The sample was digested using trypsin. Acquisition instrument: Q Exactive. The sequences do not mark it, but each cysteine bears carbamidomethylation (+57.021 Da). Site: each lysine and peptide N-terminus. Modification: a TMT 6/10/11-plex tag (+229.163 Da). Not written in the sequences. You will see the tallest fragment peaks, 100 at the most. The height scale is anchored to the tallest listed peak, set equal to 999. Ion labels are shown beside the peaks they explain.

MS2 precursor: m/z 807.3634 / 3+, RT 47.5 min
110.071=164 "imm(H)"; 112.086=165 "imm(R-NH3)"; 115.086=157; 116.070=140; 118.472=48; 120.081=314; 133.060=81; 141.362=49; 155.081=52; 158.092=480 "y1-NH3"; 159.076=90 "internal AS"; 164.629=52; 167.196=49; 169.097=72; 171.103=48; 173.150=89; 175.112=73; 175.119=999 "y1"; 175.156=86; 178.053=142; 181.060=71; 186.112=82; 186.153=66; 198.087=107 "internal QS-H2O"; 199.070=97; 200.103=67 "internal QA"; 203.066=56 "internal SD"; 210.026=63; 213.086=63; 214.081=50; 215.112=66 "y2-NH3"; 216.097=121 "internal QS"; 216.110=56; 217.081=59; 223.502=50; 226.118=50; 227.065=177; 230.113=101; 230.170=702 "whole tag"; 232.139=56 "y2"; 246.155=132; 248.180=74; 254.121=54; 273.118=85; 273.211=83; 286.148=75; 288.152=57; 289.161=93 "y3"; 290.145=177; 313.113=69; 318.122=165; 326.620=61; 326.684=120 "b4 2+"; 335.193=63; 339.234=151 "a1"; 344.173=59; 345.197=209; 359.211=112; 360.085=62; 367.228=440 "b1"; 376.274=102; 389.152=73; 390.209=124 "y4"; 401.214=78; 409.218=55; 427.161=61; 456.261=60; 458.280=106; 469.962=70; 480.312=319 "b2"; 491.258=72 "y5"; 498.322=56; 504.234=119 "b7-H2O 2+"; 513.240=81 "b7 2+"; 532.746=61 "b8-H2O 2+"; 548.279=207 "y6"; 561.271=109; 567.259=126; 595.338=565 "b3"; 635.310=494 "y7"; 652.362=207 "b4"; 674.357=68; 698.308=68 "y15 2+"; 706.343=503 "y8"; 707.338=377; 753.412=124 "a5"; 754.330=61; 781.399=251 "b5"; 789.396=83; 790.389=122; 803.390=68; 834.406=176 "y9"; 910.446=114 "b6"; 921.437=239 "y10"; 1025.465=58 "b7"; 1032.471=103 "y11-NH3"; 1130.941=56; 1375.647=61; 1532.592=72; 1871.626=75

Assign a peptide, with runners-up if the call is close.
HLDGEEDGSSDQSQASGTTGGR 99%

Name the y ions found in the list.
y1, y2, y3, y4, y5, y6, y7, y8, y9, y10 and y15.

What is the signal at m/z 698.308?
That's y15 2+ at m/z 698.308, in other words the last 15 residues (GSSDQSQASGTTGGR), charge 2+.